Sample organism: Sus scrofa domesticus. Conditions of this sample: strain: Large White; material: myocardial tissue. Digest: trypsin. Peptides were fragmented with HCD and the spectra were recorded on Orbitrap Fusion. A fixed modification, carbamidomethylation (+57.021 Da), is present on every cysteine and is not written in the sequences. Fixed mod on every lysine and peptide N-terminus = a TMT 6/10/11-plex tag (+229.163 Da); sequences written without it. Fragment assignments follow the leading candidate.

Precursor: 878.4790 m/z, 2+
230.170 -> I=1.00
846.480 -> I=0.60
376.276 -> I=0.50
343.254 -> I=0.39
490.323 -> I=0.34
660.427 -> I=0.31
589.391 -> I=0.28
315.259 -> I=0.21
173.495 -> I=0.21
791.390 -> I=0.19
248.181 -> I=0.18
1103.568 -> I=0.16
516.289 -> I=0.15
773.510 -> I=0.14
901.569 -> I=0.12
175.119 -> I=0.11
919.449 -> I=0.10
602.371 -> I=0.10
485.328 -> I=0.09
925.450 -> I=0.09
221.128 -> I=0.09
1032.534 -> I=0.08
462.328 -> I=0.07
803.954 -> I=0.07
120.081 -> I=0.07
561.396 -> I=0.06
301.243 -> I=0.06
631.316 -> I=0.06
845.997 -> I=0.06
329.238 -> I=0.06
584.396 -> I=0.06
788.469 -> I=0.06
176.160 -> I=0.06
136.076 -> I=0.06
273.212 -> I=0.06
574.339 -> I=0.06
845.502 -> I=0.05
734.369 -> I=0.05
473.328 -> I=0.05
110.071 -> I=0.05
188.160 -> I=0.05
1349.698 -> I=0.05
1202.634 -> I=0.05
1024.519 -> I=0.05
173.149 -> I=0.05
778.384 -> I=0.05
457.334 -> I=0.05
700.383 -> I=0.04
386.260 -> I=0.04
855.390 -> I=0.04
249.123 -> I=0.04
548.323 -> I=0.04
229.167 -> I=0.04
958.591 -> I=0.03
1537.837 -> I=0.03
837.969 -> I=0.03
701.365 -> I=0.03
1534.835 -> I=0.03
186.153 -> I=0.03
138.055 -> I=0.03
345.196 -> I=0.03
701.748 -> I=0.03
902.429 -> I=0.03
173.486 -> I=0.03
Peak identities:
376.276: y1 +K
855.390: y5
343.254: b1 +L
490.323: b2 +F
589.391: b3 +V
660.427: b4 +A
773.510: b5 +L
901.569: b6 +Q
958.591: b7 +G
574.339: y3-CH4SO
734.369: y4-CH4SO
791.390: y5-CH4SO
919.449: y6-CH4SO
1032.534: y7-CH4SO
1103.568: y8-CH4SO
1202.634: y9-CH4SO
315.259: a1
462.328: a2
561.396: a3
846.480: parent-CH4SO++
120.081: F immonium
230.170: cleaved tag
Shortlist: {"LFVALQGCM[Oxidation]DK": "99%"}
Monoisotopic mass: 1754.9465 Da; Error: -1.7 ppm; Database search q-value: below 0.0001; Organism: Sus scrofa; Measured neutral mass: 1754.943 Da; Order not fixed by the main ion series: C8-D10